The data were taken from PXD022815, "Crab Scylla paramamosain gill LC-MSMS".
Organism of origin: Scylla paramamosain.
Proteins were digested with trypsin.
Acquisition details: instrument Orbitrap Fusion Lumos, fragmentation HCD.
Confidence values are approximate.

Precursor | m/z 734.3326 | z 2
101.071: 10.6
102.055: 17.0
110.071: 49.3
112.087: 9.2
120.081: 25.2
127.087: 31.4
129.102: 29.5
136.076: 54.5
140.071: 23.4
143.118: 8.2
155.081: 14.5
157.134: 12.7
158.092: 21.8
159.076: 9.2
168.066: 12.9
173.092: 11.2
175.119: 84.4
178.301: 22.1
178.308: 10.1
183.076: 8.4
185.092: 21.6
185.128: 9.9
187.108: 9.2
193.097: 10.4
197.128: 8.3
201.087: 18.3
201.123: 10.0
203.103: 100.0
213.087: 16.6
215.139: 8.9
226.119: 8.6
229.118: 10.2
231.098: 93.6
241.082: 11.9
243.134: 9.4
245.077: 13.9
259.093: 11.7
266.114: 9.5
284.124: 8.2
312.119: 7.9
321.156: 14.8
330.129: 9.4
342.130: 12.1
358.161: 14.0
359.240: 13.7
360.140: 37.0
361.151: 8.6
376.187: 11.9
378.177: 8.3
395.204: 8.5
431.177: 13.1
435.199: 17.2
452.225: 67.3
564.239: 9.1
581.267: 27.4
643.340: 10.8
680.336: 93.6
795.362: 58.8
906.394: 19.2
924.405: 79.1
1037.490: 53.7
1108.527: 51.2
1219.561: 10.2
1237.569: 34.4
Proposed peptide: TEEALEDVEGGYR
P(correct): 0.99
Close rivals: -
Modifications: none; Elemental formula: C61H94N16O26; Intensity explained: 76%; Backbone bonds with an ion: 10 of 12; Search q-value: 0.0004; Protein: Calponin-homology (CH) domain-containing protein (O3P69_019218, A0AAW0SWZ8); Species: Scylla paramamosain; Precursor neutral mass: 1466.651 Da; Order not fixed by the main ion series: T1-E2, G11-Y12
Fragment ions:
102.055	immonium E
112.087	immonium R-NH3
136.076	immonium Y
157.134	int. AL-CO
158.092	y1-NH3
173.092	int. EA-CO
175.119	y1
183.076	int. EA-H2O
185.128	int. AL
201.087	int. EA
201.123	int. VE-CO
203.103	a2
213.087	b2-H2O
215.139	int. LE-CO
229.118	int. VE
231.098	b2
241.082	int. EE-H2O
243.134	int. LE
245.077	int. ED
259.093	int. EE
312.119	int. EEA-H2O
321.156	y2-NH3
330.129	int. EEA
342.130	b3-H2O
358.161	int. LED
360.140	b3
378.177	y3-NH3
395.204	y3
431.177	b4
435.199	y4-NH3
452.225	y4
564.239	y5-NH3
581.267	y5
680.336	y6
795.362	y7
906.394	y8-H2O
924.405	y8
1037.490	y9
1108.527	y10
1219.561	y11-H2O
1237.569	y11